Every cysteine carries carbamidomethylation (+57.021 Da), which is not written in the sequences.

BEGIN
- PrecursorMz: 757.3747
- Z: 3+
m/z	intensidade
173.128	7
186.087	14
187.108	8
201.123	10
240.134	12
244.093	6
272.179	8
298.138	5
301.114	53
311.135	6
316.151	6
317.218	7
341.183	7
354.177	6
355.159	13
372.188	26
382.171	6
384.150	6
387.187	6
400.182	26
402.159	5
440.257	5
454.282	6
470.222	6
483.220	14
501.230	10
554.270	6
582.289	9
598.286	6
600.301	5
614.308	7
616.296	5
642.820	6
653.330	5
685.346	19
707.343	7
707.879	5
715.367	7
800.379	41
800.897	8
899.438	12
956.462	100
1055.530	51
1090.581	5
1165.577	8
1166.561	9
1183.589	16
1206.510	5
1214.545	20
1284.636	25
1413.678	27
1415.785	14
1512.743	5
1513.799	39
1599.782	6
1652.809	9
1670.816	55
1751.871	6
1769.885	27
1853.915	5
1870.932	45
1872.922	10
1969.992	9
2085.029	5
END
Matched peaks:
317.218 → y3
454.282 → y4
614.308 → y5
685.346 → y6
800.379 → y7
899.438 → y8
956.462 → y9
1055.530 → y10
1183.589 → y11
1284.636 → y12
642.820 → y12^2
1413.678 → y13
707.343 → y13^2
1512.743 → y14
1599.782 → y15
1670.816 → y16
1769.885 → y17
1870.932 → y18
1969.992 → y19
2085.029 → y20
186.087 → b3
301.114 → b4
400.182 → b5
501.230 → b6
600.301 → b7
470.222 → y9-NH3^2
1165.577 → y11-H2O
1166.561 → y11-NH3
1652.809 → y16-H2O
1751.871 → y17-H2O
1853.915 → y18-NH3
382.171 → b5-H2O
483.220 → b6-H2O
582.289 → b7-H2O
653.330 → b8-H2O
372.188 → a5
173.128 → internal-VT-CO
187.108 → internal-SV
201.123 → internal-VT
244.093 → internal-GAD
298.138 → internal-DVT-H2O
316.151 → internal-DVT
387.187 → internal-ADVT
Likeliest peptide: GGADVTVASVETQVGVDACHGIK (99%)
Modifications: only the fixed ones
Elemental formula: C94H156N28O35S
Monoisotopic mass: 2269.1009 Da
Intensity explained: 79%
Bond coverage: 18 of 22
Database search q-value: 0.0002
Taxon: Arabidopsis thaliana
Precursor neutral mass: 2269.102 Da
Order not fixed by the main ion series: G1-A3, G21-K23

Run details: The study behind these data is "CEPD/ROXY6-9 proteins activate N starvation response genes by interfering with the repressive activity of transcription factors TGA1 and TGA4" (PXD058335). Material from Arabidopsis thaliana was analysed. Proximity labeling (TurboID) was used to identify proteins near the glutaredoxin-like protein ROXY9/CEPD in Arabidopsis roots, to understand how CEPDs activate nitrogen starvation response genes through TGA1/TGA4 transcription factors. Roots from UBQ10:HA2-TurboID-ROXY9 lines (cepd quadruple mutant background) and a UBQ10:HA2-TurboID control line, grown under full-nutrition or full-to-low nitrogen transfer regimes, were biotin-labeled in 4 independent experiments. Conditions of this sample: strain: Col-0; material: root; treatment: biotin 150 µM, 1 h; extract: streptavidin pull-down of biotinylated proteins. The sample was digested using trypsin. Run on Q Exactive HF. Where isotope peaks gave a fragment's charge, it was converted to its singly charged m/z.